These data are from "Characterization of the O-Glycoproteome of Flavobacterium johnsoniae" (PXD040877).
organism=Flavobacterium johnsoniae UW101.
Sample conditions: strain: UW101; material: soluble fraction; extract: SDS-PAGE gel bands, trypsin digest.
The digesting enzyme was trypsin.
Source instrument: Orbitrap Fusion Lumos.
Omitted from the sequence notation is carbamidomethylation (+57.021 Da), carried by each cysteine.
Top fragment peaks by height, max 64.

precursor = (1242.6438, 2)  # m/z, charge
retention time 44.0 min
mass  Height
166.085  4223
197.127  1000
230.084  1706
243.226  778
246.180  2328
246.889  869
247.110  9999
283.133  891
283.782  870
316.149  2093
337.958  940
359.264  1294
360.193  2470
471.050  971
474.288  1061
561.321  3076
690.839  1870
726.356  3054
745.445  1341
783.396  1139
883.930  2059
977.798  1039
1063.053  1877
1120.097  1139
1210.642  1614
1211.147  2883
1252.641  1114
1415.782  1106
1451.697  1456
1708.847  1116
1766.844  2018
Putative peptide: VM[+15.9949]IPVLDDNQRAEIEAISDLVK
Confidence: 0.90
Close rivals: none close
Mods: oxidation on M2
Monoisotopic mass: 2483.2941 Da
Mass error: -8.5 ppm
Intensity explained: 51%
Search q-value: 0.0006
Source protein: Isoleucine--tRNA ligase (ileS, A5FM29)
Residues: 922-943
Residues the ladder does not order: V1-M2, P4-E15, A16-I17, V21-K22
Labelled peaks: 246.180 y2 | 247.110 b2 | 316.149 int ISD | 359.264 y3 | 360.193 b3 | 474.288 y4 | 561.321 y5 | 745.445 y7 | 1063.053 y19(2+) | 1210.642 precursor-CH4SO(2+) | 1211.147 precursor-CH4SO(2+) isotope